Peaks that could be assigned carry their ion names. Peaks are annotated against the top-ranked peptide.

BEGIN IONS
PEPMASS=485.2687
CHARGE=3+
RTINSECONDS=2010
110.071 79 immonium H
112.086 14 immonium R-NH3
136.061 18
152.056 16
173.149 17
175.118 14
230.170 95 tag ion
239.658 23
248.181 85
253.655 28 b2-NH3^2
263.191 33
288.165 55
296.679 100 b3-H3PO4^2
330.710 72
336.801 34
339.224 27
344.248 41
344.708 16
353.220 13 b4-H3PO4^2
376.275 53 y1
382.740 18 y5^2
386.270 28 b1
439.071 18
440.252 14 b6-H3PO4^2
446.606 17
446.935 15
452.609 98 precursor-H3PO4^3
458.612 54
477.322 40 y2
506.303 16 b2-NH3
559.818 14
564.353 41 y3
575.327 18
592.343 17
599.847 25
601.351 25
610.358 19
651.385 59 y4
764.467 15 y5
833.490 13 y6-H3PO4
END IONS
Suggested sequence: [+229.1629]-RHS[+79.9663]LSSTK[+229.1629] - 99%
Mods: a TMT 6/10/11-plex tag on the N-terminus, phosphorylation on S3 and a TMT 6/10/11-plex tag on K8; Theoretical neutral mass: 1452.7856 Da; Matched intensity: 52%; Backbone bonds with an ion: 6 of 7; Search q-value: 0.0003; Source protein: Huntingtin (HTT, P42858); Residues: 1860-1867; Taxon: Homo sapiens

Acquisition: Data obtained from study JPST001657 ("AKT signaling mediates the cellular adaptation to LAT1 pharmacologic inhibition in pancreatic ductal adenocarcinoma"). Derived from Homo sapiens. The digesting enzyme was trypsin. Acquisition was done on Q Exactive.